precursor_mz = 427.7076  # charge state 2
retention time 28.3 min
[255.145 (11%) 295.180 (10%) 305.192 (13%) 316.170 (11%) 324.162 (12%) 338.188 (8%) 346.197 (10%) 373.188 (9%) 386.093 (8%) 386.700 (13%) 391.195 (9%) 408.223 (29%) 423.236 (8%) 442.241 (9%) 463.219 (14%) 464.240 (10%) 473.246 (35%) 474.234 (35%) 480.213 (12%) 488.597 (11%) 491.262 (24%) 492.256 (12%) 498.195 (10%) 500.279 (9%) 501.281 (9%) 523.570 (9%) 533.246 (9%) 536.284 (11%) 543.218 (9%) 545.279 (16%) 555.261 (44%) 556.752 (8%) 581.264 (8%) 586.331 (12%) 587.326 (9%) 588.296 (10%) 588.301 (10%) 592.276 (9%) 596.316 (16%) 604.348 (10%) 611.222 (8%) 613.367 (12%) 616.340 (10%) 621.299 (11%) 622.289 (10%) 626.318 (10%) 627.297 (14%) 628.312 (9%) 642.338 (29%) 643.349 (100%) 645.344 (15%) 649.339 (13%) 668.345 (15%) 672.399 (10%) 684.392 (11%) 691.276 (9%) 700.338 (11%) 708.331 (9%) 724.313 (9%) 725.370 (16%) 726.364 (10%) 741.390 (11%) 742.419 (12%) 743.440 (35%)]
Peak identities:
y3-NH3: 391.195
y3: 408.223
y4-CH4SO: 491.262
b5-H2O: 543.218
y4: 555.261
y5-CH4SO: 604.348
y5: 668.345
b6-NH3: 691.276
y6-NH3: 708.331
y6: 725.370
First choice: EGLM(+15.99)NFK
Probability correct: 99%
Calculated mass: 853.4004 Da
Mass error: +0.3 ppm
Explained intensity: 19%
Backbone bonds with an ion: 4 of 6
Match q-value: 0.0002

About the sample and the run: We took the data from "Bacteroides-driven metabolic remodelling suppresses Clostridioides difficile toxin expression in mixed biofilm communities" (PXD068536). Origin (species): Phocaeicola dorei CL02T00C15. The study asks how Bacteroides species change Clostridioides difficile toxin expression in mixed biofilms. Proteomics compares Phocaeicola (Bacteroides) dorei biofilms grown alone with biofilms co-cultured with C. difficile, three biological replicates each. Digestion of the proteins employed trypsin. Acquisition instrument: timsTOF Pro.